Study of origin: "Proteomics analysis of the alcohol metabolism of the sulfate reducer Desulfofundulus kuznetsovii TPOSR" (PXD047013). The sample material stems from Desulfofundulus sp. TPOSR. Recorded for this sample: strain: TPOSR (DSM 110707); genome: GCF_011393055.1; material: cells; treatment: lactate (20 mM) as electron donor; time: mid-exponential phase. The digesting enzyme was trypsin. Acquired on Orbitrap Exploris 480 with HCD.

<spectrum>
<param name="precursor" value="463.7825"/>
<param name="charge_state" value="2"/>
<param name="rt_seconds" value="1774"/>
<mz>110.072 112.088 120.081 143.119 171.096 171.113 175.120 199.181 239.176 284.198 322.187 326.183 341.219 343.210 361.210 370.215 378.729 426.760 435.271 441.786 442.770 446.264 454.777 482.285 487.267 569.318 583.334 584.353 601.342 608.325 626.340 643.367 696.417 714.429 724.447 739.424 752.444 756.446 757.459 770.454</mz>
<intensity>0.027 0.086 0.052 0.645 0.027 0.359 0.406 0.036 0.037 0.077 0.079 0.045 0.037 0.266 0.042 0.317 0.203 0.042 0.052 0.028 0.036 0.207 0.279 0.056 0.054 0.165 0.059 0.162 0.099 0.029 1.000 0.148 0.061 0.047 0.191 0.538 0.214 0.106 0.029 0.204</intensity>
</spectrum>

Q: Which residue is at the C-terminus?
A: Residue: arginine (R).

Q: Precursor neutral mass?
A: Mass (neutral) 925.550 Da, computed as (m/z − 1.00728) × 2.

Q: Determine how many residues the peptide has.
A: 9 amino acid residues.

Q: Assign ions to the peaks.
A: 112.088: Imm-R-NH3; 143.119: a2; 171.113: b2; 175.120: y1; 284.198: b3; 322.187: y6++; 326.183: y3-NH3; 341.219: b4; 343.210: y3; 370.215: y7-NH3++; 378.729: y7++; 426.760: y8-NH3++; 435.271: y8++; 454.777: precursor-H2O++; 482.285: y4-NH3; 569.318: y5-NH3; 584.353: b6; 626.340: y6-NH3; 643.367: y6; 724.447: a8; 739.424: y7-NH3; 752.444: b8; 756.446: y7

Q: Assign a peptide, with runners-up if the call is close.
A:
  GLLGSRPAR 99%

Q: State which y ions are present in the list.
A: y1, y3, y6, y7 and y8.

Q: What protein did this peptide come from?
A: RNA-binding protein KhpB (khpB, A0A1M6D2K9, Desulfofundulus thermosubterraneus), residues 43 to 51.

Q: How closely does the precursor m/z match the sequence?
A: Theory gives m/z 463.7802; the error is then +5.1 ppm.